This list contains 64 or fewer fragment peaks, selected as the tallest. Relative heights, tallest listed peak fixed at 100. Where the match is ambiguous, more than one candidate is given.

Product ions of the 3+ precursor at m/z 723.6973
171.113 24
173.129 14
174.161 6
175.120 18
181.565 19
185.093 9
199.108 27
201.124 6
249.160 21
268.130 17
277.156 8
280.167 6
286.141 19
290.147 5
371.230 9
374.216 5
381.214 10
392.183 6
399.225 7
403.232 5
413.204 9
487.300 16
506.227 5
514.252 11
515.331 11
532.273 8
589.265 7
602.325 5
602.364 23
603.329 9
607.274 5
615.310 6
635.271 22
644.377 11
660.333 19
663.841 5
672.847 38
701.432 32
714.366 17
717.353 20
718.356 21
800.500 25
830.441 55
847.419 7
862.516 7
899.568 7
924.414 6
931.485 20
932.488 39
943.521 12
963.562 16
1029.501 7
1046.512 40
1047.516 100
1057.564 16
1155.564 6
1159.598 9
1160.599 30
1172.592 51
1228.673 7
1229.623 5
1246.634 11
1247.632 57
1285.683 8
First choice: YVM(ox)ESGAK(ac)GC(cam)EVVVSGK(ac)LR
Confidence: doubtful
Measured neutral mass: 2168.070 Da
Fragment matches: 175.120: y1+, 515.331: y4+, 602.364: y5+, 701.432: y6+, 800.500: y7+, 899.568: y8+, 924.414: b8+

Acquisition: Derived from Saccharomyces cerevisiae. Experimental condition: material: cells; medium: medium lacking leucine and uracil. Digestion enzyme: trypsin. Peptides were fragmented with HCD and the spectra were recorded on Orbitrap Eclipse.